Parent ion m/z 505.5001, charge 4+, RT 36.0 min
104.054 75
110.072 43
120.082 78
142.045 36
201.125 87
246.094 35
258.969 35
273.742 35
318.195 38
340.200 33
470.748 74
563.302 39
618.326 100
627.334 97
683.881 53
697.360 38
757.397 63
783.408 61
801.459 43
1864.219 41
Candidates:
1) MNMEFIEAIHELEKER: 90%
Modifications: none | Molecular formula: C87H139N23O28S2 | Calculated monoisotopic mass: 2017.9601 Da | Precursor error: +5.5 ppm | Bonds covered: 5 of 15 | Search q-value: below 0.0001 | Organism: Acididesulfobacillus acetoxydans | Precursor neutral mass: 2017.971 Da
Fragment annotation: 618.326 y10-H2O++ | 627.334 y10++ | 120.082 imm. F | 104.054 imm. M | 470.748 y7++ | 757.397 y12++ | 683.881 y11++ | 110.072 imm. H | 246.094 b2

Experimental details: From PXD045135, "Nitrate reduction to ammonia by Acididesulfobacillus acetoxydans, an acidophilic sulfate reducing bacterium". Sample organism: Acididesulfobacillus acetoxydans. Recorded for this sample: strain: DSM 29876; material: cells; medium: anoxic basal medium with glycerol and yeast extract; time: mid-exponential phase; treatment: nitrate as electron acceptor (20 mM nitrate). Proteins were subjected to digestion with trypsin. Tandem mass spectra were obtained on Orbitrap Exploris 480 by means of HCD fragmentation.